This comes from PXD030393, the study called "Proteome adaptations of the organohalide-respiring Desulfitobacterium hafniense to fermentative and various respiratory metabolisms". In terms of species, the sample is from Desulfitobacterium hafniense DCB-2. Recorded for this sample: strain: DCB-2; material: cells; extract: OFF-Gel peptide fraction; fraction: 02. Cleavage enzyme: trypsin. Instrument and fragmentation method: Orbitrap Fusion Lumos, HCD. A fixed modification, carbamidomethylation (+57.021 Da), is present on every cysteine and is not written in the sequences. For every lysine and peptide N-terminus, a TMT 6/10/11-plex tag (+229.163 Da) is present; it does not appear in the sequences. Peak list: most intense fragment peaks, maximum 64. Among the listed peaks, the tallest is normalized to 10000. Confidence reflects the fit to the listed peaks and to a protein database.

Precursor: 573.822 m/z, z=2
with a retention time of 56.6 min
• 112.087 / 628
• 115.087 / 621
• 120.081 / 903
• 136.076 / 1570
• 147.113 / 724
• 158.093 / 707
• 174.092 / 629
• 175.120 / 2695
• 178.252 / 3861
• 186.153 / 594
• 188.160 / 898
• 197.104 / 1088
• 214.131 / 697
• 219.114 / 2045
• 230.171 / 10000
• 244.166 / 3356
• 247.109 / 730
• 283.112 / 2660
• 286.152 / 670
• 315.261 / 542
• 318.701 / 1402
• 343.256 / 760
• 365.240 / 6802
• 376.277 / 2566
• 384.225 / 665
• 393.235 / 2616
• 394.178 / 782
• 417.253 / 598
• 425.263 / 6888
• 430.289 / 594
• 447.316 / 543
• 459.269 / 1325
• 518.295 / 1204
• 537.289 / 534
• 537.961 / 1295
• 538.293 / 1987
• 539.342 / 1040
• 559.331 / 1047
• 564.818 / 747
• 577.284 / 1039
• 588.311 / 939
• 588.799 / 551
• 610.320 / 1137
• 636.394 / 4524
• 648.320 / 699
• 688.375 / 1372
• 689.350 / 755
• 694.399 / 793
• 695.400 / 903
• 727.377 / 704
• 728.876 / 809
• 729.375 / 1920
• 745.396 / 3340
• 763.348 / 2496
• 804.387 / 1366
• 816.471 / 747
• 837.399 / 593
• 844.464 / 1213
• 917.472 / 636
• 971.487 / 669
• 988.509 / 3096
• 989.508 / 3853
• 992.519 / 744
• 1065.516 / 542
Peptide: LSEEGVQR - 99%
Elemental formula: C45[13C]4H84N13[15N]O17 | Matched intensity: 27% | Backbone bonds with an ion: 7 of 7 | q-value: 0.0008 | Species: Desulfitobacterium hafniense | Neutral mass: 1145.629 Da | Termini: one end was not made by the enzyme
Labelled peaks:
112.087 → imm. R-NH3
158.093 → y1-NH3
175.120 → y1
230.171 → whole tag
286.152 → y2-NH3
315.261 → a1
343.256 → b1
430.289 → b2
459.269 → y4
559.331 → b3
564.818 → parent-H2O 2+
588.311 → y5
688.375 → b4
745.396 → b5
804.387 → y7
816.471 → a6
844.464 → b6